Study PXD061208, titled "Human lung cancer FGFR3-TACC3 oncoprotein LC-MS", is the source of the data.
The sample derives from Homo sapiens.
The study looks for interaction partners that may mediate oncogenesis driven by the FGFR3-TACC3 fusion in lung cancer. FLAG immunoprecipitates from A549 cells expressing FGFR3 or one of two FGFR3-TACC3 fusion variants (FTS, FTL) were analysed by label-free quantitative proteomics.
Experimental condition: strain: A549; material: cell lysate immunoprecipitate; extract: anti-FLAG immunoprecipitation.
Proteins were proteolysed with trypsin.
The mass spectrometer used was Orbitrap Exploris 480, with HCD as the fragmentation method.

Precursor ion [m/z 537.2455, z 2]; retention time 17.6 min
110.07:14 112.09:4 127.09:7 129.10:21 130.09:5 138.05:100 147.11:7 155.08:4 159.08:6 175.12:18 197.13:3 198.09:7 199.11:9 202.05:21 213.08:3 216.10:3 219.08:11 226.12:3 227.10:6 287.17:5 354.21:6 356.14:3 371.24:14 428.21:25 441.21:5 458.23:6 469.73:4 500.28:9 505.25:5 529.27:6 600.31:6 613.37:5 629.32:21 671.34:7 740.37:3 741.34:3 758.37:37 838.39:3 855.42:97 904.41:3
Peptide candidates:
1) AM(+15.99)PEEEPVR, 0.99
Modifications: oxidation on M2 | Chemical formula: C44H72N12O17S | Precursor mass error: -8.8 ppm | Matched intensity: 53% | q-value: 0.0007 | Species: Homo sapiens | Precursor neutral mass: 1072.476 Da
Fragment ions: 112.09: imm(R-NH3); 155.08: b2-CH4SO+; 175.12: y1+; 197.13: PV internal; 199.11: PE-CO internal; 219.08: b2+; 227.10: PE internal; 354.21: y3-NH3+; 356.14: PEE internal; 371.24: y3+; 428.21: y7++; 500.28: y4+; 505.25: precursor-CH4SO++; 629.32: y5+; 741.34: y6-NH3+; 758.37: y6+; 838.39: y7-NH3+; 855.42: y7+